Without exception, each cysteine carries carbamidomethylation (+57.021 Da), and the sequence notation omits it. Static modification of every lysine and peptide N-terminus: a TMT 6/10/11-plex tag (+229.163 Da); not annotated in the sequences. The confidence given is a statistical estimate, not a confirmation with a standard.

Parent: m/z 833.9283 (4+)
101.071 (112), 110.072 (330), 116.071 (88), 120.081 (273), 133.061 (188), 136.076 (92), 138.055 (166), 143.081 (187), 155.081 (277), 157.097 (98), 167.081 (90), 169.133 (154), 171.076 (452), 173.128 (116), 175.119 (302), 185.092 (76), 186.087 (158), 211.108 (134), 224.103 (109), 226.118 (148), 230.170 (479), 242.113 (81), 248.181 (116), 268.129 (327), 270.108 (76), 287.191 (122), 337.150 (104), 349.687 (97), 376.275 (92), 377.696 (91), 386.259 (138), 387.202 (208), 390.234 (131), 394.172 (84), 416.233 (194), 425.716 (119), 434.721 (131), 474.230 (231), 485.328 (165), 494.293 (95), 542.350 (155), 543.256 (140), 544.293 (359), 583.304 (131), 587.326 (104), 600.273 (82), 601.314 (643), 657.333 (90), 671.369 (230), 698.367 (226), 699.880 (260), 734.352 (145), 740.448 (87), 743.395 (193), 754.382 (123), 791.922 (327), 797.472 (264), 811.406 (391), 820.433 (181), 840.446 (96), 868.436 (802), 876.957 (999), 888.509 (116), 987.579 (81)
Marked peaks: 175.119 [y1], 474.230 [y4], 888.509 [y6], 987.579 [y7], 494.293 [y7++], 587.326 [y9++], 671.369 [y11++], 699.880 [y12++], 743.395 [y13++], 791.922 [y14++], 820.433 [y15++], 876.957 [y16++], 287.191 [b1], 416.233 [b2], 544.293 [b3], 601.314 [b4], 698.367 [b5], 868.436 [b7], 583.304 [b4-H2O], 840.446 [a7], 143.081 [int. P(ox)G-CO], 155.081 [int. GP], 157.097 [int. VG], 167.081 [int. PS-H2O], 171.076 [int. P(ox)G], 185.092 [int. PS], 186.087 [int. QG], 211.108 [int. PP(ox)], 224.103 [int. GPS-H2O], 226.118 [int. GPA], 242.113 [int. GPS], 268.129 [int. GPP(ox)], 543.256 [int. PP(ox)GFQ], 600.273 [int. PP(ox)GFQG], 101.071 [Q immonium], 120.081 [F immonium], 230.170 [whole tag]
Interpretation: GEQGPP(ox)GPP(ox)GFQGLP(ox)GPSGPAGEVGKP(ox)GER
Estimated confidence: 0.70
Measured neutral mass: 3331.684 Da

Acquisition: The sample was taken from Homo sapiens. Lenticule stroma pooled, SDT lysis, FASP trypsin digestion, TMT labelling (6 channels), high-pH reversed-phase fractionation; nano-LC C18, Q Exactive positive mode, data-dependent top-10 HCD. Sample details: run type: fraction series; material: corneal stroma tissue (surgical lenticule); clinical group: myopia; tmt channels: low myopia (3 pools) and high myopia (3 pools); fraction: fraction 8. enzyme=trypsin. Fragment spectra were generated by HCD and measured on Q Exactive.